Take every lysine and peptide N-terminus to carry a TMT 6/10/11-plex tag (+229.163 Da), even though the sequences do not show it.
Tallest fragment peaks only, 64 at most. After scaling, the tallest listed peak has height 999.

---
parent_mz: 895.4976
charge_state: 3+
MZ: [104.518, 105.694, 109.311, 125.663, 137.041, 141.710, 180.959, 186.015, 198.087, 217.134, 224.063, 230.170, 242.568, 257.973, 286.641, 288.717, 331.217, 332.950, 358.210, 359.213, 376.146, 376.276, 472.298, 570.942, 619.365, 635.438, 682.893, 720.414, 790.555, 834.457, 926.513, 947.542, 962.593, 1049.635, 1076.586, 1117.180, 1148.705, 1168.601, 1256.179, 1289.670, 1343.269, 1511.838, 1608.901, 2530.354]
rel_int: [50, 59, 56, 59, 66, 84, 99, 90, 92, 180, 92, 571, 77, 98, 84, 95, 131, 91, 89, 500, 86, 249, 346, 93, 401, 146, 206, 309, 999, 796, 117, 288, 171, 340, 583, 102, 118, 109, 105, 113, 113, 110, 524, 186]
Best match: EIFTNLEPFSEVSGDGKK
Chance of being right: 99%
Alternatives: none
Mods: only the fixed ones | Share of listed intensity explained: 70% | Bond coverage: 13 of 17 | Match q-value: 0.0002 | Measured neutral mass: 2683.471 Da
Peak identities: 230.170 -> intact tag, 331.217 -> a1+, 359.213 -> b1+, 376.276 -> y1+, 472.298 -> b2+, 619.365 -> b3+, 682.893 -> y9++, 720.414 -> b4+, 790.555 -> y3+, 834.457 -> b5+, 947.542 -> b6+, 1049.635 -> y6+, 1076.586 -> b7+, 1148.705 -> y7+, 1511.838 -> y10+, 1608.901 -> y11+

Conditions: Sample species: Canis lupus familiaris. Sample conditions: strain: MDCK-II. Enzyme: trypsin. Source instrument: Orbitrap Fusion Lumos.